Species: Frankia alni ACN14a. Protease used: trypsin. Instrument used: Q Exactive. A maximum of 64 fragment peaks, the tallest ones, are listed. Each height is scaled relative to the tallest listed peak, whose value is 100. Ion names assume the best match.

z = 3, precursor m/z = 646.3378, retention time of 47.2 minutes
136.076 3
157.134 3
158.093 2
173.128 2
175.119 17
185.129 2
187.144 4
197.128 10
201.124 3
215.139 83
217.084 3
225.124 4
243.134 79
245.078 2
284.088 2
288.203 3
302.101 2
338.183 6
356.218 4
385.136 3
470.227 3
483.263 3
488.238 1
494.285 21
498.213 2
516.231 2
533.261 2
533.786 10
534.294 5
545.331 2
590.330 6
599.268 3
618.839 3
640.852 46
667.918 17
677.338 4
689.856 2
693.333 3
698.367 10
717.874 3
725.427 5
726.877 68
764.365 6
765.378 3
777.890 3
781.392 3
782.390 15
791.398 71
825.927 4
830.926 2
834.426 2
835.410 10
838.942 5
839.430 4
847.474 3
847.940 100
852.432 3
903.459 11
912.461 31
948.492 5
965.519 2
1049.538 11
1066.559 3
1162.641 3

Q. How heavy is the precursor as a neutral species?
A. Evaluating 3 × (m/z − 1.00728) gives 1935.992 Da.

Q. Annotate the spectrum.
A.
y1 +R 175.119
y2 +Y 338.183
y3 +R 494.285
y6 +ATD 781.392
y7 +A 852.432
y8 +L 965.519
y8^2 483.263
y9 +T 1066.559
y9^2 533.786
y10^2 +L 590.330
y11^2 +T 640.852
y12^2 +D 698.367
y13^2 +G 726.877
y14^2 +E 791.398
y15^2 +I 847.940
y16^2 +E 912.461
b2 +IE 243.134
b3 +I 356.218
y1-17 158.093
y5-17 693.333
y6-17 764.365
y7-18 834.426
y7-17 835.410
y8-17 948.492
y9-17 1049.538
y12-17^2 689.856
y13-18^2 717.874
y14-18^2 782.390
y15-18^2 838.942
y15-17^2 839.430
y16-18^2 903.459
b2-18 225.124
a2 215.139
internal LA-28 157.134
internal LA 185.129
internal DT 217.084
internal EGD-18 284.088
internal EGD 302.101
imm(Y) 136.076

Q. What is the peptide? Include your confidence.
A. IEIEGDTLTLAATDRYR - very strong

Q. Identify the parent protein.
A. Beta sliding clamp (dnaN, Q0RUQ2), residues 180 to 196.